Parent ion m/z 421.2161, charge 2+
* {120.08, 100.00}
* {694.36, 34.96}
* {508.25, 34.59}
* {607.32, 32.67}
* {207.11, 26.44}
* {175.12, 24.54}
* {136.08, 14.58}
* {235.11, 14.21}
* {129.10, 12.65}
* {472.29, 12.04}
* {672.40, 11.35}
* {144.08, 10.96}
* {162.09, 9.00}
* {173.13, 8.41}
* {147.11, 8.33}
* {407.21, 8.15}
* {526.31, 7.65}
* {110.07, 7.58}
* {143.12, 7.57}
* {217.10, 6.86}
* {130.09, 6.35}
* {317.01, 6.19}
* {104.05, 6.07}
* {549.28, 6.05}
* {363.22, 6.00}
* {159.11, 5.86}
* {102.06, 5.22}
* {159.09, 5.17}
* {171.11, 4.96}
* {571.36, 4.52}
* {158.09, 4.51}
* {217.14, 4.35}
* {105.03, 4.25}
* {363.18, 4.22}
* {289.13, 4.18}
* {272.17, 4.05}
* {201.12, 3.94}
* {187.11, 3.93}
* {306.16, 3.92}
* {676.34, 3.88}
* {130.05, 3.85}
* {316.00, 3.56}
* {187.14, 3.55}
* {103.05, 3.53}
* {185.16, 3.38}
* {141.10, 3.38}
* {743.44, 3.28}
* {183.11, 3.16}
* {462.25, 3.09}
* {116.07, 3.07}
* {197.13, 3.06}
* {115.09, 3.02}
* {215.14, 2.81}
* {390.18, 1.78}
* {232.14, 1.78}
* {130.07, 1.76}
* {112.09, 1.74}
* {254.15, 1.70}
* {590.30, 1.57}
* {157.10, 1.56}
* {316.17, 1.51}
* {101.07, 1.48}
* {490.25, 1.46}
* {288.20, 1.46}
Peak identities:
104.05,immonium M
112.09,immonium R-NH3
120.08,immonium F
158.09,y1-NH3+
159.11,int SV-CO
173.13,int VT-CO
175.12,y1+
183.11,int VT-H2O
187.11,int SV
201.12,int VT
207.11,a2+
217.10,b2-H2O+
235.11,b2+
289.13,y2-NH3+
306.16,y2+
316.17,b3-H2O+
390.18,y3-NH3+
407.21,y3+
490.25,y4-H2O+
508.25,y4+
590.30,y5-NH3+
607.32,y5+
676.34,y6-H2O+
694.36,y6+
Likeliest peptide: FSVTTMR
Confidence: confident, 99%
Mods: none
Monoisotopic mass: 840.4164 Da
Explained intensity: 61%
Taxon: Homo sapiens
Neutral mass: 840.418 Da
Stretches of unproven order: none

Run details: The sample was prepared from Homo sapiens. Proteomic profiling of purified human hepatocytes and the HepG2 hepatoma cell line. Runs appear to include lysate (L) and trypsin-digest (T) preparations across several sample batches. Sample conditions: method: Q Exactive, LC-MS/MS. The digestion used trypsin. Ion dissociation was performed by HCD.